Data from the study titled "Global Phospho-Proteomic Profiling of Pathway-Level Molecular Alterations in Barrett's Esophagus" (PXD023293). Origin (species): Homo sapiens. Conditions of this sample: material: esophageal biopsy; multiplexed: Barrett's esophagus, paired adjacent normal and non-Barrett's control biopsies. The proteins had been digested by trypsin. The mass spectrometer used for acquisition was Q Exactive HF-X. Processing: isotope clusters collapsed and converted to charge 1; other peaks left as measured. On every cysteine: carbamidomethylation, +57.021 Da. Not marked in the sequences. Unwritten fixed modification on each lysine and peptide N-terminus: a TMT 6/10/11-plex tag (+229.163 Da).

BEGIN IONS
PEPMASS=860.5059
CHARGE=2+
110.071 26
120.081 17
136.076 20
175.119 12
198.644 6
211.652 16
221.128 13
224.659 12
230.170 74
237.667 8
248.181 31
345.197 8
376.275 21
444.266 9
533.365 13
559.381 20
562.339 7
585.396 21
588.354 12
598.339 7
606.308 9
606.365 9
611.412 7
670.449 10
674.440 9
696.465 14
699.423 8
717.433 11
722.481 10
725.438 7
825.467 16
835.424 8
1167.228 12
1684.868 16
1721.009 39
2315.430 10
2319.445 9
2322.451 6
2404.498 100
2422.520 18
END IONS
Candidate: DNFVELVANLK, probability 0.60
Measured neutral mass: 1718.997 Da
Interpreted peaks: immonium F (120.081), tag ion (230.170), b1 (345.197), y1 (376.275), y3-H2O (585.396), b3 (606.308), y4 (674.440)